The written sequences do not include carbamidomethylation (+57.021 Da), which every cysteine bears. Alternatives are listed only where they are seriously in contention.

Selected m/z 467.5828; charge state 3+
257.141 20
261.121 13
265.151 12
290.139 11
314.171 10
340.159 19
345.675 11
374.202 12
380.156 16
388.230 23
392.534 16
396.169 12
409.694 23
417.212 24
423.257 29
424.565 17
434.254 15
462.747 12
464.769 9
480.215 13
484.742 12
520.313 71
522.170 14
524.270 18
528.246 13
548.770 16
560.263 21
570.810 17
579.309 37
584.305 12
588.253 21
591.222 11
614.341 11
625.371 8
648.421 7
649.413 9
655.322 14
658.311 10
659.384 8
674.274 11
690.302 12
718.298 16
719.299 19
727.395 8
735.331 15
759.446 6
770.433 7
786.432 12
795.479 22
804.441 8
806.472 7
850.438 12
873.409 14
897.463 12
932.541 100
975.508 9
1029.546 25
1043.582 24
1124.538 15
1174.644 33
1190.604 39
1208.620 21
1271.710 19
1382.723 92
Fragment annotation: y(3) +YLK = 423.257, y(4) +P = 520.313, y(5) +K = 648.421, y(6) +F = 795.479, y(7) +H = 932.541, y(9) +NQ = 1174.644, y(10) +P = 1271.710, y(8)-NH3 = 1043.582, y(9)-NH3++ = 579.309, b(5)-H2O = 588.253, b(6)-H2O = 735.331, b(9)-NH3 = 1124.538
Top candidate: EPNQHFKPYLK [very high, 99%]
Error: +1.2 ppm
Share of listed intensity explained: 33%
Cleavages seen: 7 of 10
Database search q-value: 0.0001
From protein: Ectonucleotide pyrophosphatase/phosphodiesterase family member 1 (ENPP1, P22413)
Measured neutral mass: 1399.727 Da
Order not fixed by the main ion series: N3-Q4, Y9-K11

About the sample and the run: Origin (species): Homo sapiens. Digestion: trypsin. Instrument | timsTOF Pro. Fragment m/z values are singly charged equivalents where a charge could be assigned, and as recorded otherwise.